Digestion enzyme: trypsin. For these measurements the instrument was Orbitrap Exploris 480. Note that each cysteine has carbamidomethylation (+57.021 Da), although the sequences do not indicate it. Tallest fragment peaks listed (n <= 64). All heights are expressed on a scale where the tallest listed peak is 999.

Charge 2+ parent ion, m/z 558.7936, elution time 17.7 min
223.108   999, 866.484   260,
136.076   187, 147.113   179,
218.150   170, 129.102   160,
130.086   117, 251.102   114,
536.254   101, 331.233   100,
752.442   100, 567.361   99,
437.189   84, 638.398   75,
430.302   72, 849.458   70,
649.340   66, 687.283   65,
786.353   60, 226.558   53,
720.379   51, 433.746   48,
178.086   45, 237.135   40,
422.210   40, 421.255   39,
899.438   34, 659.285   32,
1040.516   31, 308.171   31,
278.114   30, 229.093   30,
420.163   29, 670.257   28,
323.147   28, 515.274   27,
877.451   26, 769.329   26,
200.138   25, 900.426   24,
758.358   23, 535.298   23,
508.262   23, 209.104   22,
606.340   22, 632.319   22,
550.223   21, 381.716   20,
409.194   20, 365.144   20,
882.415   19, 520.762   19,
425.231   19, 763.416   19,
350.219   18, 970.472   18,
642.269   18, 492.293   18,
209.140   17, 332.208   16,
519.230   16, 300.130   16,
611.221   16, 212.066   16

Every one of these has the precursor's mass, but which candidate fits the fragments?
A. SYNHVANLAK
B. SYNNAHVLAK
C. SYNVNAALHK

B, which is SYNNAHVLAK.

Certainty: 99%
Interpreted peaks: 129.102 = y1-H2O, 130.086 = y1-NH3, 136.076 = immonium Y, 147.113 = y1, 200.138 = y2-H2O, 209.104 = AH internal, 209.140 = HV-CO internal, 218.150 = y2, 223.108 = a2, 229.093 = NN internal, 237.135 = HV internal, 251.102 = b2, 278.114 = YN internal, 300.130 = NNA internal, 308.171 = AHV internal, 323.147 = NAH internal, 331.233 = y3, 350.219 = HVL internal, 365.144 = b3, 421.255 = AHVL internal, 425.231 = y8-NH3²⁺, 430.302 = y4, 433.746 = y8²⁺, 437.189 = NNAH internal, 515.274 = y9²⁺, 550.223 = b5, 567.361 = y5, 638.398 = y6, 659.285 = a6, 670.257 = b6-NH3, 687.283 = b6, 752.442 = y7, 758.358 = a7, 769.329 = b7-NH3, 786.353 = b7, 849.458 = y8-NH3, 866.484 = y8, 882.415 = b8-NH3, 899.438 = b8, 970.472 = b9